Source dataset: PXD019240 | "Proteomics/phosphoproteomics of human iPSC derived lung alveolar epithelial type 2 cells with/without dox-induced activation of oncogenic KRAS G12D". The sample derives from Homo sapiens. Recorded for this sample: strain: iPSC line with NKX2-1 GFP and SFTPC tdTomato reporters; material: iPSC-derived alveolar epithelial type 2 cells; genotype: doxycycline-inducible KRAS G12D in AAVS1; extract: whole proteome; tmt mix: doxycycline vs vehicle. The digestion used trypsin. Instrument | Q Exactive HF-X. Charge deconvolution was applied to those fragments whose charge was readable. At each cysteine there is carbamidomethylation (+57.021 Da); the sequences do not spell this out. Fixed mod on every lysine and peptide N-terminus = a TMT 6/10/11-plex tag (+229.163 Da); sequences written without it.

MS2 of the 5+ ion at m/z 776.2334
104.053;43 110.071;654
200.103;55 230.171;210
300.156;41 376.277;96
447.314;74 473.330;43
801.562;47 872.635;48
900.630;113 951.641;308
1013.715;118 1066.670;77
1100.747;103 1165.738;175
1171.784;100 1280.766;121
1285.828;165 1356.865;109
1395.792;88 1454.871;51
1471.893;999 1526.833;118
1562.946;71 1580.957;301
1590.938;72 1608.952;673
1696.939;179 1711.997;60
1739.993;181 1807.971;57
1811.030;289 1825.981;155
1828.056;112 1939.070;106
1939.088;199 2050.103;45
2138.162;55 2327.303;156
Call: LKTVLSANADHMAQIEGLMDDVDFKAK, 0.99
Formula: C160[13C]16H290N38[15N]4O50S2
Calculated monoisotopic mass: 3876.1301 Da
Mass error: +0.1 ppm
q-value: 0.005
Organism: Homo sapiens
Observed mass: 3876.131 Da
Residues the ladder does not order: L1-T3, G17-L18, F24-K25
Identified fragments: imm(M) = 104.053, imm(H) = 110.071, internal AQ = 200.103, whole tag = 230.171, internal IEG = 300.156, y_1 = 376.277, y_2 = 447.314, b_3 = 801.562, a_4 = 872.635, b_4 = 900.630, y_4 = 951.641, b_5 = 1013.715, y_5 = 1066.670, b_6 = 1100.747, y_6 = 1165.738, b_7 = 1171.784, y_7 = 1280.766, b_8 = 1285.828, b_9 = 1356.865, y_8 = 1395.792, b_10-NH3 = 1454.871, b_10 = 1471.893, y_9 = 1526.833, a_11 = 1580.957, b_11-H2O = 1590.938, b_11 = 1608.952, y_11 = 1696.939, a_12 = 1711.997, b_12 = 1739.993, y_12-H2O = 1807.971, b_13 = 1811.030, y_12 = 1825.981, y_13 = 1939.070, b_14 = 1939.088, y_14-NH3 = 2050.103, y_15 = 2138.162